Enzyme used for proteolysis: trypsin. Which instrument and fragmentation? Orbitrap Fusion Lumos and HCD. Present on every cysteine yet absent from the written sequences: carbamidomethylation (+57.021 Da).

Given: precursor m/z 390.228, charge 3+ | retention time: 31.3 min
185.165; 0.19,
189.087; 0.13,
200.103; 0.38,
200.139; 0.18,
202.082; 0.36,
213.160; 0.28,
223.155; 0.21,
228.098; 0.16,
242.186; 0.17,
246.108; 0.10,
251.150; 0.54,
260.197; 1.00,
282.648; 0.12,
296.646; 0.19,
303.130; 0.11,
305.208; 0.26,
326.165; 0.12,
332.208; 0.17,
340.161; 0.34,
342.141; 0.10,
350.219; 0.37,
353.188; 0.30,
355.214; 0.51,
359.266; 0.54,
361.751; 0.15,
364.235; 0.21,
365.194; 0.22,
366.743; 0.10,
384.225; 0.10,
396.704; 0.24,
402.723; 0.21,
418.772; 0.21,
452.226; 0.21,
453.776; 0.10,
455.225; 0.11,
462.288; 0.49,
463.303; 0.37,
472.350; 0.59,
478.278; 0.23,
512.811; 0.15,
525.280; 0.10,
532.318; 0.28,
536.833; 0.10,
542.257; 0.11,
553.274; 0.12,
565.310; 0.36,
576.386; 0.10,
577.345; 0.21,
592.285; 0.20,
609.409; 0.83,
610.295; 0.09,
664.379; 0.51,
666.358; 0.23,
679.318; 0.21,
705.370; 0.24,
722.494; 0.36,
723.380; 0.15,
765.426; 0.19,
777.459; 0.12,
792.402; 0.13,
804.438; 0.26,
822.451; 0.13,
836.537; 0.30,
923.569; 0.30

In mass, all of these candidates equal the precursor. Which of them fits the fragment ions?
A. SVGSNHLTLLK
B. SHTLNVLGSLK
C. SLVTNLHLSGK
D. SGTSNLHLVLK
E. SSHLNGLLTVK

D, that is, SGTSNLHLVLK. Per candidate, the matched b and y ions number 1 for A, 4 for B, 1 for C, 13 for D and 1 for E.

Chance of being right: 99%
Interpreted peaks:
260.197: y_2
609.409: y_5
472.350: y_4
251.150: internal LH
359.266: y_3
462.288: y_8^2+
350.219: internal HLV
463.303: internal LHLV
722.494: y_6
202.082: internal SN
340.161: b_7-H2O^2+
836.537: y_7
923.569: y_8
532.318: y_10-H2O^2+
213.160: internal LV
305.208: y_5^2+
396.704: b_8-H2O^2+
478.278: internal NLHL
365.194: internal NLH
418.772: y_7^2+
452.226: internal SNLH
364.235: internal LHL
679.318: b_7-H2O
223.155: internal LH-CO
185.165: internal LV-CO
242.186: y_2-H2O
228.098: b_3-H2O
361.751: y_6^2+
512.811: y_9^2+
792.402: b_8-H2O
189.087: internal TS
542.257: b_6-H2O
303.130: internal TSN
453.776: y_8-NH3^2+
384.225: p-H2O^3+
246.108: b_3